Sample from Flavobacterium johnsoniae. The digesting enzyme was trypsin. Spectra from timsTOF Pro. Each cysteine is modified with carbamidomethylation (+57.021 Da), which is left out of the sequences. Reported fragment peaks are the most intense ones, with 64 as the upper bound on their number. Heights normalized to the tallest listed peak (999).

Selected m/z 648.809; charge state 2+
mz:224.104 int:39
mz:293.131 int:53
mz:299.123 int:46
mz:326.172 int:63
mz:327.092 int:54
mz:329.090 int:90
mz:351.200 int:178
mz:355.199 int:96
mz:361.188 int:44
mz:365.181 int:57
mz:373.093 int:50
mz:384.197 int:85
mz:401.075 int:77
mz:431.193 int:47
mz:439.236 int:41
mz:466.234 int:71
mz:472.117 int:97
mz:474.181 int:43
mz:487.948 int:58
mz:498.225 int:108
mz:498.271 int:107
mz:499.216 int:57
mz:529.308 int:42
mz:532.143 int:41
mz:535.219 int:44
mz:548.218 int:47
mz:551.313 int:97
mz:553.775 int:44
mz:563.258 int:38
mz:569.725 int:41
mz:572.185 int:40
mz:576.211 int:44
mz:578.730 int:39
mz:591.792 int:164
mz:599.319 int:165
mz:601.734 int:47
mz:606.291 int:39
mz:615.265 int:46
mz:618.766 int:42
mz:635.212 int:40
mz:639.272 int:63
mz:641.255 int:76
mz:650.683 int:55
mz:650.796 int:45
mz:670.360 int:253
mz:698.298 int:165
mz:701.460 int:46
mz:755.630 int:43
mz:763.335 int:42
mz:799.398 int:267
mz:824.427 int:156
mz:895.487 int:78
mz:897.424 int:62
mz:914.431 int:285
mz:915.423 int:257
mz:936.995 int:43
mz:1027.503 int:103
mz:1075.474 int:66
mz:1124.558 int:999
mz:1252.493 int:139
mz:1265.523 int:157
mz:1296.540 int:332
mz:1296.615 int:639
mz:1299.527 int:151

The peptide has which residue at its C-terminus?
Lysine (K)

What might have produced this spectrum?
1. N(deam)GPLDEATFFGK	95%

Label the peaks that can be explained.
351.200: y3 | 498.271: y4 | 599.319: y5 | 670.360: y6 | 799.398: y7 | 914.431: y8 | 1027.503: y9 | 1124.558: y10 | 498.225: b5 | 698.298: b7 | 553.775: y10-H2O++ | 365.181: b4-H2O | 1075.474: b10-H2O | 1296.615: precursor | 326.172: internal-PLD

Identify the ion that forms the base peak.
The signal at m/z 1124.558 is annotated y10: the last 10 residues (PLDEATFFGK), charge 1+.

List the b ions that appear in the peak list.
b5 and b7.

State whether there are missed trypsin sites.
None present.

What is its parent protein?
Iron complex outermembrane recepter protein (SAMN05444388_105210, A0A1M5P2F0), residues 800 to 811.